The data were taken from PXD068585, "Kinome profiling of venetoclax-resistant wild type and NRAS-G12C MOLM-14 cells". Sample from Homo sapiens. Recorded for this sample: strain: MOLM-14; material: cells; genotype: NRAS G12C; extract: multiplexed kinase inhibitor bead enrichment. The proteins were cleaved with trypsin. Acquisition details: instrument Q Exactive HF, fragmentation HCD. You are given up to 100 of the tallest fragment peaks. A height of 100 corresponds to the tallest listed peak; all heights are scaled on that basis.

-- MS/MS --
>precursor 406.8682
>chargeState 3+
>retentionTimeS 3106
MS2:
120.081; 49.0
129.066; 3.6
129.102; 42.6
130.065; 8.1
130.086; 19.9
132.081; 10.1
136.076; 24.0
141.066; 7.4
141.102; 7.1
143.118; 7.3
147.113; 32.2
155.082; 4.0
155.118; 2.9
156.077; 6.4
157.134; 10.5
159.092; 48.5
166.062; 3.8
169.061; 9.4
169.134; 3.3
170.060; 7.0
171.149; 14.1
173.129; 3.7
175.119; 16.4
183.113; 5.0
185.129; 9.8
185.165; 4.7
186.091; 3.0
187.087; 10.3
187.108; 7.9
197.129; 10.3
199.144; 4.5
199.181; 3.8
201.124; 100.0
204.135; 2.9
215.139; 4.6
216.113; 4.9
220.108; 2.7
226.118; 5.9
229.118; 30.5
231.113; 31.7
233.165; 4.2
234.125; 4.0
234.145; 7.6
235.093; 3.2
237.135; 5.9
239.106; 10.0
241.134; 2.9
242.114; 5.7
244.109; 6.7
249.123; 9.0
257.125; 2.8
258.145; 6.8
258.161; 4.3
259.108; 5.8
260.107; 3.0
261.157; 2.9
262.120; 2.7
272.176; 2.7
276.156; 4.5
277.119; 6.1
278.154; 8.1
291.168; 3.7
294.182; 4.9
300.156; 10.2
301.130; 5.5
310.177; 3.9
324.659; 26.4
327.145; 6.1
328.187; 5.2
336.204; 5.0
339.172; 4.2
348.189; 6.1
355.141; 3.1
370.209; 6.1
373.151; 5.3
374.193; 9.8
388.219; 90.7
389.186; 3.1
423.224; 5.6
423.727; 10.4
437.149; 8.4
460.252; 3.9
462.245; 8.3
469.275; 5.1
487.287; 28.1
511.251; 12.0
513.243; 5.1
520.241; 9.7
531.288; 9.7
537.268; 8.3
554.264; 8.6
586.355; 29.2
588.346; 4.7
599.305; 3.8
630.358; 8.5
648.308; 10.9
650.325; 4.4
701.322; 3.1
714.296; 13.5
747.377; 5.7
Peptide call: EGWVVHYSNK - 0.99
Theoretical neutral mass: 1217.5829 Da | Precursor mass error: -0.1 ppm | Cleavages seen: 7 of 9 | Protein's organism: Homo sapiens | Order taken from the database: E1-W3
Ion assignments: y1-18 at 129.10; y1-17 at 130.09; imm Y at 136.08; y1 at 147.11; imm W at 159.09; b2-18 at 169.06; y2 at 261.16; y5^2 at 324.66; internal VVH at 336.20; y3 at 348.19; b3-18 at 355.14; b3 at 373.15; y6^2 at 374.19; y7^2 at 423.73; y4 at 511.25; y5 at 648.31; y6 at 747.38